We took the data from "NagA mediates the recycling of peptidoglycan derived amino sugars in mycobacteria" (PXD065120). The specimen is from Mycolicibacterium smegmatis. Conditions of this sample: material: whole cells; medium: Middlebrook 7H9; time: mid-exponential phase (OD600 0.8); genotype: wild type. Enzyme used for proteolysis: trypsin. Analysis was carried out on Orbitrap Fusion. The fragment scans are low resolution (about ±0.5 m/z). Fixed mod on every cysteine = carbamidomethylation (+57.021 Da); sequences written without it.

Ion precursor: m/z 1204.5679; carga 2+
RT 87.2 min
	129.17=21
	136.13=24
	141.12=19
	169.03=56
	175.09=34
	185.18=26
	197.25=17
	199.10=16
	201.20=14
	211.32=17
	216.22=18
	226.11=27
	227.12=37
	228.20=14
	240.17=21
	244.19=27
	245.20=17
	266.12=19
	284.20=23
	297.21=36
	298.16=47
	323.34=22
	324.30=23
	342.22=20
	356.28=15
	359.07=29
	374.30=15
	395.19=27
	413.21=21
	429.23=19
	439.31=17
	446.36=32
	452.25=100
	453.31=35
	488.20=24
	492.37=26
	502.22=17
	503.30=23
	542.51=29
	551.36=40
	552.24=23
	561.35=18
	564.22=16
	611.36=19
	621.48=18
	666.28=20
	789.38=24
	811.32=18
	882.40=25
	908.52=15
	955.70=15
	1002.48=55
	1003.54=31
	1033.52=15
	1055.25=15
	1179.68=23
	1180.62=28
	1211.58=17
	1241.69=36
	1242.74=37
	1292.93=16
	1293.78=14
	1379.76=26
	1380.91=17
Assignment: NEDEPAEMLSIGDVEIDVPAHK
Certainty: 99%
Next best: none
Molecular formula: C102H162N26O39S
Calculated monoisotopic mass: 2407.1213 Da
Mass error: -0.0 ppm
Matched intensity: 33%
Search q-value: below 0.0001
Neutral mass: 2407.121 Da
Stretches of unproven order: N1-E2, P5-L9, S10-I11, G12-V14, E15-I16, P19-A20, H21-K22
Peak labels: y2 at 284.20, y4 at 452.25, y5 at 551.36, y6 at 666.28, y8 at 908.52, y11 at 1179.68, y13 at 1379.76, b2 at 244.19, b3 at 359.07, b4 at 488.20, y1-H2O at 129.17, y2-H2O at 266.12, b2-H2O at 226.11, b2-NH3 at 227.12, b3-NH3 at 342.22, b11-H2O at 1211.58, a2 at 216.22, y4 13C at 453.31, y13 13C at 1380.91